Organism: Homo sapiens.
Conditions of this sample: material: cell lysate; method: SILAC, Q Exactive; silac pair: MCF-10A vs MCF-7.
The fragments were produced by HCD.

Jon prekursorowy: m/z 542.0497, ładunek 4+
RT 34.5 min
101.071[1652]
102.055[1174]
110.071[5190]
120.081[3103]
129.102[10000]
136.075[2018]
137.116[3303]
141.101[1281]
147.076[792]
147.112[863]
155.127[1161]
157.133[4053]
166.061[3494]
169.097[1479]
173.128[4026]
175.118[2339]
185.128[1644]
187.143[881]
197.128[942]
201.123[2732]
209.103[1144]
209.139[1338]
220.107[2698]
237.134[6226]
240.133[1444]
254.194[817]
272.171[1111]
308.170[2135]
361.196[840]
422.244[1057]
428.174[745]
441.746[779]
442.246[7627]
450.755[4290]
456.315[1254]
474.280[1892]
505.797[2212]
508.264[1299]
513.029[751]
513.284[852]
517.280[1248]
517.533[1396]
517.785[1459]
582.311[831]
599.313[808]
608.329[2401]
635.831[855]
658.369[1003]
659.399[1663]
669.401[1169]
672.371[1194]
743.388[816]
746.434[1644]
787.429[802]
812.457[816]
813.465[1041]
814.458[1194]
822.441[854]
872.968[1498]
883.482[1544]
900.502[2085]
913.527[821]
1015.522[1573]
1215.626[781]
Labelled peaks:
- 101.071: immonium Q
- 110.071: immonium H
- 157.133: internal AI-28
- 173.128: internal TV-28
- 175.118: y(1)
- 185.128: internal AI
- 201.123: internal TV
- 209.103: internal HA
- 209.139: a(2)
- 237.134: b(2)
- 308.170: b(3)
- 361.196: y(2)
- 422.244: y(7)^2+
- 441.746: y(8)-18^2+
- 442.246: y(8)-17^2+
- 450.755: y(8)^2+
- 474.280: y(3)
- 508.264: y(9)^2+
- 517.280: y(19)^4+
- 517.533: y(19)^4+ 13C
- 517.785: b(10)-17^2+
- 582.311: y(16)^3+
- 599.313: y(11)-18^2+
- 608.329: y(11)^2+
- 659.399: y(5)
- 672.371: y(12)^2+
- 746.434: y(6)
- 822.441: b(8)
- 872.968: y(16)^2+
- 883.482: y(8)-17
- 900.502: y(8)
- 1015.522: y(9)
- 1215.626: y(11)
Candidate: VHAITATQKTVDGPSGKLWR
Conf.: 99%
Molecular formula: C96H157N29O28
Intensity explained: 58%
Neutral mass: 2164.170 Da
Order taken from the database: T5-Q8, T10-V11, G16-K17